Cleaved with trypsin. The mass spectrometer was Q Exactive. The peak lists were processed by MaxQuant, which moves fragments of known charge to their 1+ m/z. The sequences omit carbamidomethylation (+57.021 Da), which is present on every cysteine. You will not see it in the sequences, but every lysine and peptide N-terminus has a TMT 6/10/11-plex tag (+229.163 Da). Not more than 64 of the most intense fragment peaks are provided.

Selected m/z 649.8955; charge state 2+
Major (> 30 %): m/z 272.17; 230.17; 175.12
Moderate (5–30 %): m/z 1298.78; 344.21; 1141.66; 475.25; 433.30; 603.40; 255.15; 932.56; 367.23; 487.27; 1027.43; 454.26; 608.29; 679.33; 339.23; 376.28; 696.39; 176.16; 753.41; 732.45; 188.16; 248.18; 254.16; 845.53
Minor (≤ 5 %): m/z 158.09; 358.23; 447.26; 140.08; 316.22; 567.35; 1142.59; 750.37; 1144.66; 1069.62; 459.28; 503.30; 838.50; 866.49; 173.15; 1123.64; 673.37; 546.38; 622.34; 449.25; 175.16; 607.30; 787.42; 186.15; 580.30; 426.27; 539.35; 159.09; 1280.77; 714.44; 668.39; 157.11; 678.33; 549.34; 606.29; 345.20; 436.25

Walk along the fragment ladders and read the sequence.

Precursor m/z 649.8955, charge 2+, neutral mass 1297.776 Da.

From a start of water plus a proton (19.018), the y ions read from the C-terminal end:
y1 376.28: +357.26 = K(+229.16)
y2 433.30: +57.02 = G
y3 546.38: +113.08 = L/I
y4 603.40: +57.02 = G
y5 732.45: +129.05 = E
y6 845.53: +113.08 = L/I
y7 932.56: +87.03 = S
Mass difference, last y ion to MH+: 366.22 = H with the terminal +229.16

From the N-terminus, the b series, with one proton (1.007) as its origin:
b1 367.23: +366.22 = H with the terminal +229.16
b2 454.26: +87.03 = S
b3 567.35: +113.09 = L/I
b4 696.39: +129.04 = E
b5 753.41: +57.02 = G
b6 866.49: +113.08 = L/I
End of the b ladder to MH+ - H2O: 414.28 = a gap that could be G + K(+229.16)

For the matched peptide, HSLEGIGK, the calculated mass is 1297.776 Da. Telling L from I takes more than these masses.

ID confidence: secure
Identified fragments: 376.28: y1, 433.30: y2, 546.38: y3, 603.40: y4, 732.45: y5, 845.53: y6, 932.56: y7, 367.23: b1, 454.26: b2, 567.35: b3, 696.39: b4, 753.41: b5, 866.49: b6, 714.44: y5-H2O, 436.25: b2-H2O, 549.34: b3-H2O, 339.23: a1, 426.27: a2, 539.35: a3, 668.39: a4, 838.50: a6, 1298.78: precursor, 230.17: intact tag